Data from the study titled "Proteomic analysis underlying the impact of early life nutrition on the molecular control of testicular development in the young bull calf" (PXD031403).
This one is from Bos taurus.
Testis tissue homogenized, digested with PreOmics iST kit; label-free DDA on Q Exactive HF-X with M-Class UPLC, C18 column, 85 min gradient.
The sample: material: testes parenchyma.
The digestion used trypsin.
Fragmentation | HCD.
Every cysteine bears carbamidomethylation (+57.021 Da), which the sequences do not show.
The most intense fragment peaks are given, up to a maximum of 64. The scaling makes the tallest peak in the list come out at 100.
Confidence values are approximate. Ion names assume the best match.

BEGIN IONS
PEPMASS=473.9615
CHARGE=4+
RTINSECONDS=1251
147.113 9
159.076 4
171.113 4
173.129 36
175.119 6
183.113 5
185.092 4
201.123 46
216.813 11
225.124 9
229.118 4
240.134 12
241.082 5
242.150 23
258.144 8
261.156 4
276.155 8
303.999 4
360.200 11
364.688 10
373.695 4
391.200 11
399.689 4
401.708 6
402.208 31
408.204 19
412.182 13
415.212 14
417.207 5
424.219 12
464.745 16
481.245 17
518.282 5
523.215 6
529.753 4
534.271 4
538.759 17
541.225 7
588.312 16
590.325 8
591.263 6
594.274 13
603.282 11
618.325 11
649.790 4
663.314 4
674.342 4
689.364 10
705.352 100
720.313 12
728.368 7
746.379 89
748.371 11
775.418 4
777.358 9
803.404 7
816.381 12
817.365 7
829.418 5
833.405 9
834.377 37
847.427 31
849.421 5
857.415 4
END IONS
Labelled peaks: 147.113 (y1) | 240.134 (b2-18) | 258.144 (b2) | 276.155 (y2) | 412.182 (b4-18) | 481.245 (y8^2+) | 518.282 (y4) | 529.753 (y9-18^2+) | 538.759 (y9^2+) | 541.225 (b5-18) | 594.274 (y10-18^2+) | 603.282 (y10^2+) | 775.418 (y6)
Match: EKGDEEEDGEEKLEEK
Conf.: probable
Calculated monoisotopic mass: 1891.8171 Da
Precursor error: -0.1 ppm
Share of listed intensity explained: 15%
Bond coverage: 8 of 15
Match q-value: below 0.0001
Precursor neutral mass: 1891.817 Da
Probable second peptide in the scan: VTGTLDANR (2+, m/z 473.75): 175.119 (y1) | 201.123 (b2) | 360.200 (y3) | 588.312 (y5) | 746.379 (y7) | 847.427 (y8)